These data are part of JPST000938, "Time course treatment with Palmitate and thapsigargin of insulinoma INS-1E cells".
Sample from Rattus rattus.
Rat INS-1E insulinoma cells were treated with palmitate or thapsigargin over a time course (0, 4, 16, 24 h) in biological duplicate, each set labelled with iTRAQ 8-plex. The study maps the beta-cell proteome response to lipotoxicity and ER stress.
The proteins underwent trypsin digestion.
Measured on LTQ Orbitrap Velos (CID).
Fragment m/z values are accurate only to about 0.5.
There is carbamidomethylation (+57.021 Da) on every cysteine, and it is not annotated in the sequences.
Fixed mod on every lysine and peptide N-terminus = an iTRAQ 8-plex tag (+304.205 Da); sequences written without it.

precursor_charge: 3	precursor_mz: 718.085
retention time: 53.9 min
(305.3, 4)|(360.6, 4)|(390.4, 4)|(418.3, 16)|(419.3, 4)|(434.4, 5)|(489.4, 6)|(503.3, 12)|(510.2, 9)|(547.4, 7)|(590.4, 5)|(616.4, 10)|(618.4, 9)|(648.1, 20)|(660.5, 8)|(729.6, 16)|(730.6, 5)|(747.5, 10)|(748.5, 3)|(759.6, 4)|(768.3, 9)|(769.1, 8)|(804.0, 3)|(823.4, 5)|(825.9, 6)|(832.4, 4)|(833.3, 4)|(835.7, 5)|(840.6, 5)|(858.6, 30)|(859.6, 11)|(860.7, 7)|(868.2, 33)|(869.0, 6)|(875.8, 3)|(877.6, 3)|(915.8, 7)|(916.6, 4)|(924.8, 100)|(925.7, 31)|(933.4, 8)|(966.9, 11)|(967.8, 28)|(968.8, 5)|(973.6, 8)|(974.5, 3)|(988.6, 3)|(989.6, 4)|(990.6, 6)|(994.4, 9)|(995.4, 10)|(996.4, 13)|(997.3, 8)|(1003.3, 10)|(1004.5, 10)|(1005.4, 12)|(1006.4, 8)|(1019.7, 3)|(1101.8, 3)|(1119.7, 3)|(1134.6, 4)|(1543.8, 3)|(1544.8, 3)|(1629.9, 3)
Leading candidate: LAEEKDELLSQIR (99%)
Formula: C80[13C]14H162N24[15N]2O30; Calculated monoisotopic mass: 2151.2361 Da; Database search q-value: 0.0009; Protein: Leucine-rich repeat flightless-interacting protein 2 (Lrrfip2, Q4V7E8); Position in protein: 289-301; Stretches of unproven order: S10-I12
Ions assigned: 868.2: y12^2, 858.6: y7, 648.1: b6^2, 729.6: y6, 418.3: b1, 503.3: y4, 859.6: y7 M+1, 616.4: y5, 747.5: b4, 768.3: y10^2, 618.4: b3, 973.6: y8, 489.4: b2, 840.6: y7-H2O, 730.6: y6 M+1, 390.4: a1, 419.3: b1 M+1, 989.6: b12^2, 974.5: y8 M+1, 748.5: b4 M+1